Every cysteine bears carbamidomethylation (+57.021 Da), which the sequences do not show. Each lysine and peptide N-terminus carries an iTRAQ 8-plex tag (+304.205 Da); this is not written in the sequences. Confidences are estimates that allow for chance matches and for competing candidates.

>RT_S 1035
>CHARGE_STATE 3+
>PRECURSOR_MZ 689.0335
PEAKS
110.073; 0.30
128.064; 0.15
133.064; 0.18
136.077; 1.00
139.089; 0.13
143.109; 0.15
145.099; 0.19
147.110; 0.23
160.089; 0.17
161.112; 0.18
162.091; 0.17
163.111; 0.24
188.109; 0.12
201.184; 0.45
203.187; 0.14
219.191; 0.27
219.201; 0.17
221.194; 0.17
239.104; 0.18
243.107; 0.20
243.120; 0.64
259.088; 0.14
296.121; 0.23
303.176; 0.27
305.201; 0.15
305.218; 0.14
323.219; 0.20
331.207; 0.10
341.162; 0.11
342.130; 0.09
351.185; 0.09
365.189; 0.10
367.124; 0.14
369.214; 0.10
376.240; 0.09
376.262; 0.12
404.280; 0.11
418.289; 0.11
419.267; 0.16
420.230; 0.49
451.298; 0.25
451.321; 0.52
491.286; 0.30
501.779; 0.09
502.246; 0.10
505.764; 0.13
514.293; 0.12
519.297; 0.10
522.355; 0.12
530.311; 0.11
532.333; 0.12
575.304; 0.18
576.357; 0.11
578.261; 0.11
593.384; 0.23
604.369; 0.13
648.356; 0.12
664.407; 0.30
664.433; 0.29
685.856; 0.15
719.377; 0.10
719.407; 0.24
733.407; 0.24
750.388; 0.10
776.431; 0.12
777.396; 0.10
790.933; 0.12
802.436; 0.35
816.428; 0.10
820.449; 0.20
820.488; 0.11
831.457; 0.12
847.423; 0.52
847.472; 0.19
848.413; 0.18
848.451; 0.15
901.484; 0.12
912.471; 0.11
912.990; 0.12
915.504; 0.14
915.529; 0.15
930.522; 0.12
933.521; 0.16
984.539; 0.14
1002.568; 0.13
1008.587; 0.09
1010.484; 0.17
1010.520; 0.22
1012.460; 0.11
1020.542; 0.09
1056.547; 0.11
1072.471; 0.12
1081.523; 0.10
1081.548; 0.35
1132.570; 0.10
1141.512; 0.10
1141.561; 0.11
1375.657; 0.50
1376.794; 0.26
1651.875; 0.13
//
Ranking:
  AGAGSATLSM(+15.99)AYAAAK - 0.99
Modifications: oxidation on M10
Chemical formula: C75[13C]14H149N23[15N]2O28S
Explained intensity: 20%
Bond coverage: 9 of 15
Precursor neutral mass: 2064.079 Da
Residues the ladder does not order: A1-S5, M10-Y12
Fragment matches:
136.077	imm. Y
451.321	y1+
522.355	y2+
576.357	y3-NH3+
593.384	y3+
648.356	b5+
664.433	y4+
719.407	b6+
802.436	b7-H2O+
820.449	b7+
915.529	b8-H2O+
933.521	b8+
1002.568	b9-H2O+
1020.542	b9+

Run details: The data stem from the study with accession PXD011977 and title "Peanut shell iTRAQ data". Material from Arachis hypogaea was analysed. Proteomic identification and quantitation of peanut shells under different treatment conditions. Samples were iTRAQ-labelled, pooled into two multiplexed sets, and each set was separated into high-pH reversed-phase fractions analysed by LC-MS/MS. Sample details: run type: fraction series; material: shell; extract: high-pH reversed-phase peptide fraction; itraq channels: mixed treatment conditions. Digestion enzyme: trypsin. The mass spectrometer used for acquisition was TripleTOF 5600.